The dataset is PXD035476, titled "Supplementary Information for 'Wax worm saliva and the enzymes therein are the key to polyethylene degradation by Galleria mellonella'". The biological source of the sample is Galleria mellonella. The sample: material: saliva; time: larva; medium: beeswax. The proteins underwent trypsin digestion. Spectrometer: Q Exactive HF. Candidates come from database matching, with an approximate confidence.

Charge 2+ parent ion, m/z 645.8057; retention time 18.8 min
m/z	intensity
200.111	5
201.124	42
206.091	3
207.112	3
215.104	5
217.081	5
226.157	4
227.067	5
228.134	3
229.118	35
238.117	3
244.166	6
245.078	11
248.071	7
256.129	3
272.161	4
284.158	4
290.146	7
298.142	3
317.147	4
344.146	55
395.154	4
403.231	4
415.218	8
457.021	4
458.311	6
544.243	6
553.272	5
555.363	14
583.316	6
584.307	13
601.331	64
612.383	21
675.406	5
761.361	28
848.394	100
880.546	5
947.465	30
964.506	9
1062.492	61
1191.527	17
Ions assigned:
| m/z | ion |
|---|---|
| 290.146 | y2 |
| 403.231 | y3 |
| 601.331 | y5 |
| 761.361 | y6 |
| 848.394 | y7 |
| 947.465 | y8 |
| 1062.492 | y9 |
| 1191.527 | y10 |
| 229.118 | b2 |
| 344.146 | b3 |
| 583.316 | y5-H2O |
| 584.307 | y5-NH3 |
| 201.124 | a2 |
| 215.104 | internal DV |
| 217.081 | internal ED-CO |
| 227.067 | internal ED-H2O |
| 245.078 | internal ED |
| 248.071 | internal SC[Carbamidomethyl] |
Sequences that fit:
- VEDVSC[Carbamidomethyl]PTIDR - very strong, 99%
Modifications: carbamidomethylation on C6
Formula: C52H87N15O21S
Theoretical neutral mass: 1289.5922 Da
Mass error: +3.6 ppm
Intensity explained: 79%
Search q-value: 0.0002
Species: Galleria mellonella
Order not fixed by the main ion series: P7-T8, D10-R11